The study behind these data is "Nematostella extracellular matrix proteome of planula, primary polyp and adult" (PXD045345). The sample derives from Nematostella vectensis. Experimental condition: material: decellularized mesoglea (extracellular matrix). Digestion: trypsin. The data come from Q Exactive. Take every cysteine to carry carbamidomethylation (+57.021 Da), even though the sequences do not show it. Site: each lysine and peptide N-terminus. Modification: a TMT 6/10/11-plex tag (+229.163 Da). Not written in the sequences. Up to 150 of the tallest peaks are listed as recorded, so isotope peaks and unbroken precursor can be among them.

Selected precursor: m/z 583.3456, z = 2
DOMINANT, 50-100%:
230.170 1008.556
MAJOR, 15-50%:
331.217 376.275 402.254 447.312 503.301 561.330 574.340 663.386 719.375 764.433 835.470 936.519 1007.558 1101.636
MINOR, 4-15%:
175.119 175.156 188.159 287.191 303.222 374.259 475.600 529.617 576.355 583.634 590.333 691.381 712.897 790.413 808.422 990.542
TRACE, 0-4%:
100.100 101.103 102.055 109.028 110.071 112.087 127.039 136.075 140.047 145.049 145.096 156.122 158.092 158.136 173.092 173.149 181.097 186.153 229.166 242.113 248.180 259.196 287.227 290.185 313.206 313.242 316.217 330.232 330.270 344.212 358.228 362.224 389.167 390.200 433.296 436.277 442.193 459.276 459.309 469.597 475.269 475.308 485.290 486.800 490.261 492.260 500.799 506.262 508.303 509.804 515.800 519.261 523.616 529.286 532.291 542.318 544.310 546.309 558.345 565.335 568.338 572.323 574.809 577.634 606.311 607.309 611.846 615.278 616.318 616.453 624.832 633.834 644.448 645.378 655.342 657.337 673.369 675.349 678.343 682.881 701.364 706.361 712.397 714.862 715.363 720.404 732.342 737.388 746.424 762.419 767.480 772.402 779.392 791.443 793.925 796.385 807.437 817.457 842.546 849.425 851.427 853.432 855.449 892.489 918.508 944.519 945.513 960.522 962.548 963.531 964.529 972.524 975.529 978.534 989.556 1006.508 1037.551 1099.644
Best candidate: TATSEAK (confidence 0.99)
Mods: only the fixed ones
Monoisotopic mass: 1164.6756 Da
Mass error: +0.9 ppm
Share of listed intensity explained: 49%
Stretches of unproven order: none
Peaks accounted for: 376.275 = y1, 447.312 = y2, 576.355 = y3, 663.386 = y4, 764.433 = y5, 835.470 = y6, 331.217 = b1, 402.254 = b2, 503.301 = b3, 590.333 = b4, 719.375 = b5, 790.413 = b6, 558.345 = y3-H2O, 645.378 = y4-H2O, 746.424 = y5-H2O, 817.457 = y6-H2O, 485.290 = b3-H2O, 572.323 = b4-H2O, 701.364 = b5-H2O, 772.402 = b6-H2O, 303.222 = a1, 374.259 = a2, 475.308 = a3, 691.381 = a5, 762.419 = a6, 574.340 = p-H2O++, 389.167 = internal ATSE, 102.055 = immonium E, 230.170 = intact tag